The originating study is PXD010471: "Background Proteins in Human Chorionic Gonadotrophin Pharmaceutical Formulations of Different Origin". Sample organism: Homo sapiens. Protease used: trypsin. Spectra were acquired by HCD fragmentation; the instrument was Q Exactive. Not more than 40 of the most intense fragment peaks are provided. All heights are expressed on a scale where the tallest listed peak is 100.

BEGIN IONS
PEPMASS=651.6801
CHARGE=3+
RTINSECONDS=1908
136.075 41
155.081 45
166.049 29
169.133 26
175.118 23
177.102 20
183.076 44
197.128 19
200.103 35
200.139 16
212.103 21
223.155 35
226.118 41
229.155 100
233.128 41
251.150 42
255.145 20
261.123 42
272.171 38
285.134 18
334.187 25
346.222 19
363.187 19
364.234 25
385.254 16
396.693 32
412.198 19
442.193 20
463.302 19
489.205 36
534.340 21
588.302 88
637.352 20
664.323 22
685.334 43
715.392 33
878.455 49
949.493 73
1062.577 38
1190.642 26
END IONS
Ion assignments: 175.118 y1 | 272.171 y2 | 385.254 y3 | 715.392 y6 | 878.455 y7 | 949.493 y8 | 1062.577 y9 | 1190.642 y10 | 197.128 b2 | 255.145 y2-NH3 | 169.133 a2 | 226.118 int GPA | 136.075 imm Y
Assignment: VPGPAFGHQIAYCNLLPR
Estimated confidence: 99%
PTMs: none
Monoisotopic mass: 1952.0091 Da
Error: +4.8 ppm
Explained intensity: 33%
Bond coverage: 9 of 17
Protein match: Plexin-D1 (PLXND1, Q9Y4D7)
Residues: 649-666
Species: Homo sapiens